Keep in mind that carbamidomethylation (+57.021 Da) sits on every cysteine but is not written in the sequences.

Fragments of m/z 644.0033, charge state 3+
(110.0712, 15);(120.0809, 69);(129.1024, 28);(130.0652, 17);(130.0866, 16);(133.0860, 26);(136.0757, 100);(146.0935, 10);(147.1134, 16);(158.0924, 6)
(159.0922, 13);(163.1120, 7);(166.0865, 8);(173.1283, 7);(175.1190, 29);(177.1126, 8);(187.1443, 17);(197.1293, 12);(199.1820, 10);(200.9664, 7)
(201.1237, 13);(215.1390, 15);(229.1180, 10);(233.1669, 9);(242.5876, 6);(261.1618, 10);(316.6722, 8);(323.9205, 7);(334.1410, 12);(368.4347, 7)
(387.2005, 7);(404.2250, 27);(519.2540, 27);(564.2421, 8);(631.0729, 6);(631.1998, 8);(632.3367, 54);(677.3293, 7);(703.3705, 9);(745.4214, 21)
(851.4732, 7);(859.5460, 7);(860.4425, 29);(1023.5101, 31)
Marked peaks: y1 at 175.1190; y3 at 404.2250; y4 at 519.2540; y5 at 632.3367; y5++ at 316.6722; y6 at 745.4214; y7 at 860.4425; y8 at 1023.5101; b2 at 215.1390; y1-NH3 at 158.0924; y3-NH3 at 387.2005; b2-H2O at 197.1293; b6-H2O at 677.3293; a2 at 187.1443; internal DI-CO at 201.1237; internal DI at 229.1180; internal FL-CO at 233.1669; internal FL at 261.1618; internal FAD at 334.1410; immonium F at 120.0809; immonium Y at 136.0757
Proposed peptide: ITFADFLVYDILDQTR [0.99]
Theoretical neutral mass: 1928.9884 Da
Explained intensity: 67%
From protein: Glutathione S-transferase (GSTM3, A0A5F9DRY9)
Residues: 211-226
Neutral mass: 1928.988 Da
Residues the ladder does not order: I1-T2, F3-V8, Q14-T15

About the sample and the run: Sample from Oryctolagus cuniculus. Sample details: material: brain-derived extracellular vesicles. The sample was digested using trypsin. The data come from Orbitrap Exploris 240.